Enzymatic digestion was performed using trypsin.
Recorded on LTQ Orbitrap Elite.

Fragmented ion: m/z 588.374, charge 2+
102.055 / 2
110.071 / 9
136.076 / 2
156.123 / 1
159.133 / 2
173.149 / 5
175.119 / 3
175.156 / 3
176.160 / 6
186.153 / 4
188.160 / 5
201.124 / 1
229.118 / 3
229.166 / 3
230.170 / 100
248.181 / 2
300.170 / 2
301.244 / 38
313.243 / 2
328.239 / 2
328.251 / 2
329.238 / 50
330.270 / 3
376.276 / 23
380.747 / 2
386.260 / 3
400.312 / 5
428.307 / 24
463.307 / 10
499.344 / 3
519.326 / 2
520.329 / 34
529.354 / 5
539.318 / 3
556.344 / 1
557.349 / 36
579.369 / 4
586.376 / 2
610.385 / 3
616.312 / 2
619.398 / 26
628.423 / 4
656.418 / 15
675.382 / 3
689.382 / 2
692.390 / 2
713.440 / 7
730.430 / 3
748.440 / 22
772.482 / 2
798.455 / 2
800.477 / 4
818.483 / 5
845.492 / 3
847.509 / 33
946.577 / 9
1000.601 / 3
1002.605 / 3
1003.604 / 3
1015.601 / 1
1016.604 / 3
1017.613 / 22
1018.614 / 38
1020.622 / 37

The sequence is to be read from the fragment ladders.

The precursor has m/z 588.374 and charge 2+, which gives a neutral mass of 1174.733 Da.

Take water plus a proton (19.018) as the start and read the y series from the C-terminus:
y1 376.276: +357.258 = K(+229.16)
y2 463.307: +87.031 = S
y3 520.329: +57.022 = G
y4 619.398: +99.069 = V
y5 748.440: +129.042 = E
y6 847.509: +99.069 = V
Subtracting the last y ion from MH+: 328.23 = V with the terminal +229.16

The b series goes from the N-terminus, and its starting value is a proton (1.007):
b1 329.238: +328.231 = V with the terminal +229.16
b2 428.307: +99.069 = V
b3 557.349: +129.042 = E
b4 656.418: +99.069 = V
b5 713.440: +57.022 = G
b6 800.477: +87.037 = S
MH+ - H2O - last b ion: 357.25 = K(+229.16)

Record: peptide (+229.16)-VVEVGSK(+229.16), matched; mass 1174.733 Da, calculated.

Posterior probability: 99%
Explained peaks: Imm-E = 102.06 | VE-CO internal = 201.12 | VE internal = 229.12 | intact tag = 230.17 | a(1)+ = 301.24 | b(1)+ = 329.24 | y(1)+ = 376.28 | a(2)+ = 400.31 | b(2)+ = 428.31 | y(2)+ = 463.31 | y(3)+ = 520.33 | a(3)+ = 529.35 | b(3)+ = 557.35 | prec-H2O++ = 579.37 | y(4)+ = 619.40 | a(4)+ = 628.42 | b(4)+ = 656.42 | b(5)+ = 713.44 | y(5)-H2O+ = 730.43 | y(5)+ = 748.44 | a(6)+ = 772.48 | b(6)+ = 800.48 | y(6)+ = 847.51